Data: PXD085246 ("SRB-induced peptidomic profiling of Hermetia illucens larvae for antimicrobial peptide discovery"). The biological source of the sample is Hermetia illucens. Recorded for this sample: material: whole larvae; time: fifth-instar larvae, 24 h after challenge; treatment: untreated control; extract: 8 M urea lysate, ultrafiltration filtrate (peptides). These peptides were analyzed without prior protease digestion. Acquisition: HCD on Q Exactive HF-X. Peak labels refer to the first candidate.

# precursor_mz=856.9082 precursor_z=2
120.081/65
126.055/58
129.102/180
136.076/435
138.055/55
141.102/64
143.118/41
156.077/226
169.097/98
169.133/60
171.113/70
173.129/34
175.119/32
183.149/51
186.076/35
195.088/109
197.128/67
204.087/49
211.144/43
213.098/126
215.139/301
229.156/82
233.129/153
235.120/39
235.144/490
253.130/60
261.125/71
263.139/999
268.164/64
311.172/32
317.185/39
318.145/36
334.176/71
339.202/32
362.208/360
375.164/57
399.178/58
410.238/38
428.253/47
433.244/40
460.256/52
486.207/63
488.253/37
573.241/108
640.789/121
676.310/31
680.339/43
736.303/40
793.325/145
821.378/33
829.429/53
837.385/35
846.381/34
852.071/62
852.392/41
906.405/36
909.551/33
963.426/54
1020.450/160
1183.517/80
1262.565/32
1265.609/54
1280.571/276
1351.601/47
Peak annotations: Y immonium 136.076 | internal AP-CO 141.102 | internal VA-CO 143.118 | y1+ 156.077 | internal AP 169.097 | internal VA 171.113 | y2-H2O+ 195.088 | y2+ 213.098 | internal PY-CO 233.129 | a2+ 235.144 | internal PY 261.125 | b2+ 263.139 | internal VAP 268.164 | internal PYG 318.145 | internal YVA 334.176 | b3+ 362.208 | internal PYGG 375.164 | y3+ 399.178 | b4+ 433.244 | y4+ 486.207 | internal PYGGL 488.253 | y5+ 573.241 | y12++ 640.789 | y13++ 676.310 | y6+ 736.303 | y7+ 793.325 | y8+ 906.405 | y9+ 963.426 | y10+ 1020.450 | y11+ 1183.517 | y12-H2O+ 1262.565 | y12+ 1280.571 | y13+ 1351.601
Top candidate: VYVAPYGGLGYSSWGH
Posterior probability: 99%
Calculated mass: 1711.7995 Da
Explained intensity: 72%
Bonds covered: 14 of 15
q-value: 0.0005
Protein match: Uncharacterized protein (HERILL_LOCUS4036, A0A7R8UHC3)
Residues: 17-32
Taxon: Hermetia illucens
Precursor neutral mass: 1711.802 Da